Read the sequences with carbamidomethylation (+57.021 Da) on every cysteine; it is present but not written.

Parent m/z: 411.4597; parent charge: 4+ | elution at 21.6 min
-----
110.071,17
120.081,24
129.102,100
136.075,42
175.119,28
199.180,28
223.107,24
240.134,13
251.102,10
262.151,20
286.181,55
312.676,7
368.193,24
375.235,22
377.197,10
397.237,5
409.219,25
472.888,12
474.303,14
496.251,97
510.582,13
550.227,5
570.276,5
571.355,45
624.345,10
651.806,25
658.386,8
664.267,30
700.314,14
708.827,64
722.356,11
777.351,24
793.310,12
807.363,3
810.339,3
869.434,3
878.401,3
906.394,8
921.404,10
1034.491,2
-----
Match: IINYRDDEKSFSR
Assignment confidence: 0.99
Other candidates: -
PTMs: none
Theoretical neutral mass: 1641.8111 Da
Error: -0.8 ppm
Cleavages seen: 10 of 12
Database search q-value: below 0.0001
Protein: Ubiquitin carboxyl-terminal hydrolase 7 (USP7, Q93009)
Protein positions: 140-152
Marked peaks: 496.251 [y4] | 708.827 [y11^2+] | 136.075 [Y immonium] | 175.119 [y1] | 199.180 [a2] | 409.219 [y3] | 651.806 [y10^2+] | 120.081 [F immonium] | 368.193 [y6-18^2+] | 262.151 [y2] | 700.314 [y11-17^2+] | 510.582 [y12^3+] | 472.888 [y11^3+] | 624.345 [y5] | 377.197 [y6^2+] | 312.676 [y5^2+] | 550.227 [YRDD internal] | 570.276 [y9^2+]

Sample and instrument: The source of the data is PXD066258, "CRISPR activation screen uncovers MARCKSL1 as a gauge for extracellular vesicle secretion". The material is from Homo sapiens. For digestion, trypsin was used. Precursors were fragmented using HCD.